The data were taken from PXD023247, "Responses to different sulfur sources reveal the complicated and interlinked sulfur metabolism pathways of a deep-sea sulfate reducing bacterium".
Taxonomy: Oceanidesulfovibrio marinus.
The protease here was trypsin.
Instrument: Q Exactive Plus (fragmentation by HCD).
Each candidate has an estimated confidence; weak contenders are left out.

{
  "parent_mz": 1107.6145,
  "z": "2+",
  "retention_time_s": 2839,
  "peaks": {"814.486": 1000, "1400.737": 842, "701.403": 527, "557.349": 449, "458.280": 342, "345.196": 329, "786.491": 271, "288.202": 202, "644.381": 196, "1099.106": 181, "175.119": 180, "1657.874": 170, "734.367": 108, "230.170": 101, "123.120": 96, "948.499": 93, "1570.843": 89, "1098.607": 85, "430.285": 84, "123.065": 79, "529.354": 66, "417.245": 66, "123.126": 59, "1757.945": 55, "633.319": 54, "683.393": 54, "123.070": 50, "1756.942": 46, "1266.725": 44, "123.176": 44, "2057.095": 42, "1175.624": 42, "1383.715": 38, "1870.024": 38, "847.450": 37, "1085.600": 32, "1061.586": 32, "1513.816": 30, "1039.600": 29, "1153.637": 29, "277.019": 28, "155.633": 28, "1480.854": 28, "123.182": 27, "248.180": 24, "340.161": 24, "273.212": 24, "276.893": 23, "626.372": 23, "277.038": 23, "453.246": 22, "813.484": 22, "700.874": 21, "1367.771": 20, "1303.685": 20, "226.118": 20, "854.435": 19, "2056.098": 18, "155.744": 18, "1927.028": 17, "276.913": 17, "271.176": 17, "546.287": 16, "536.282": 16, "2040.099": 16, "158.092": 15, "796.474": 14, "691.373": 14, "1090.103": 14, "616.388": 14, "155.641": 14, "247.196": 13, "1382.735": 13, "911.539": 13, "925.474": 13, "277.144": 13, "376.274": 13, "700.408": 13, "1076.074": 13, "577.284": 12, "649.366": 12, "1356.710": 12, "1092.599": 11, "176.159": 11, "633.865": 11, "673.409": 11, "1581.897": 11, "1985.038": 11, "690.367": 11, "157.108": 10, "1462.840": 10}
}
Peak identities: y1 at 175.119, y2 at 288.202, y3 at 417.245, y4 at 546.287, y5 at 633.319, y6 at 734.367, y7 at 847.450, y8 at 948.499, y9 at 1061.586, y10 at 1175.624, y11 at 1303.685, y12 at 1400.737, y12++ at 700.874, y13 at 1513.816, y14 at 1570.843, y15 at 1657.874, y16 at 1756.942, y17 at 1870.024, b1 at 345.196, b2 at 458.280, b3 at 557.349, b4 at 644.381, b5 at 701.403, b6 at 814.486, b7 at 911.539, b8 at 1039.600, b9 at 1153.637, b10 at 1266.725, b11 at 1367.771, b12 at 1480.854, b13 at 1581.897, b16 at 1927.028, b17 at 2040.099, y1-H2O at 157.108, y1-NH3 at 158.092, y2-NH3 at 271.176, y12-H2O at 1382.735, y12-NH3 at 1383.715, b4-H2O at 626.372, b5-H2O at 683.393, b6-H2O at 796.474, b12-H2O at 1462.840, a2 at 430.285, a3 at 529.354, a4 at 616.388, a5 at 673.409, a6 at 786.491, p-H2O++ at 1098.607, p-NH3++ at 1099.106, int PQ at 226.118, int PQN at 340.161, int IPQN at 453.246, tag ion at 230.170, y16 iso1 at 1757.945
Proposed peptide: (tmt)-DLVSGIPQNITITSEEIR (confidence 0.99)
Modifications: a TMT 6/10/11-plex tag on the N-terminus
Monoisotopic mass: 2213.2106 Da
Intensity explained: 87%
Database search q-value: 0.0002
From protein: Cell shape-determining protein MreB (mreB, A0A6P1ZK34)
Location: 240-257
Stretches of unproven order: none